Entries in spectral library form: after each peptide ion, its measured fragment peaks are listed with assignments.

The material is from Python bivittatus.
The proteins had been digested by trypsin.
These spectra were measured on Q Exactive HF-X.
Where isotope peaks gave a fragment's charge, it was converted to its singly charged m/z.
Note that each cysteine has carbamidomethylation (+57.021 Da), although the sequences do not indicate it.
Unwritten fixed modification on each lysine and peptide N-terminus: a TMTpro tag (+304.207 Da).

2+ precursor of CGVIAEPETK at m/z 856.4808
m/z 110.072 (25)
m/z 173.150 (21)
m/z 175.119 (31)
m/z 179.170 (17)
m/z 230.170 (216)
m/z 232.177 (25)
m/z 233.180 (65)
m/z 248.194 (14)
m/z 276.217 (25)
m/z 305.214 (148) = whole tag
m/z 323.225 (43)
m/z 348.257 (17)
m/z 374.236 (13)
m/z 376.252 (16)
m/z 388.290 (54)
m/z 418.299 (16)
m/z 437.251 (28) = a(1)
m/z 451.320 (190) = y(1)
m/z 465.245 (93) = b(1)
m/z 522.267 (102) = b(2)
m/z 522.321 (18)
m/z 552.368 (131) = y(2)
m/z 565.364 (24)
m/z 593.340 (119) = a(3)
m/z 618.327 (18)
m/z 618.379 (12)
m/z 621.336 (354) = b(3)
m/z 681.412 (18) = y(3)
m/z 706.424 (32) = a(4)
m/z 733.377 (42)
m/z 734.419 (243) = b(4)
m/z 760.455 (26) = y(4)-H2O
m/z 778.463 (623) = y(4)
m/z 805.456 (224) = b(5)
m/z 816.445 (12)
m/z 889.497 (60) = y(5)-H2O
m/z 906.502 (21) = a(6)
m/z 907.507 (115) = y(5)
m/z 934.499 (174) = b(6)
m/z 935.501 (294)
m/z 978.544 (76) = y(6)
m/z 979.546 (113)
m/z 981.588 (13)
m/z 1031.545 (25) = b(7)
m/z 1091.626 (102) = y(7)
m/z 1132.613 (14)
m/z 1161.597 (47)
m/z 1247.720 (43) = y(9)
m/z 1262.646 (18)
m/z 1401.735 (13)
m/z 1408.759 (28)
m/z 1483.802 (46)
m/z 1488.754 (19)
m/z 1489.773 (30)
m/z 1492.761 (14)
m/z 1534.813 (14)
m/z 1538.831 (101)
m/z 1551.845 (36)
m/z 1552.831 (109)
m/z 1556.842 (647)
m/z 1648.899 (87)
m/z 1668.942 (24)
m/z 1694.957 (117)
m/z 1712.962 (999)
Est. probability: 99%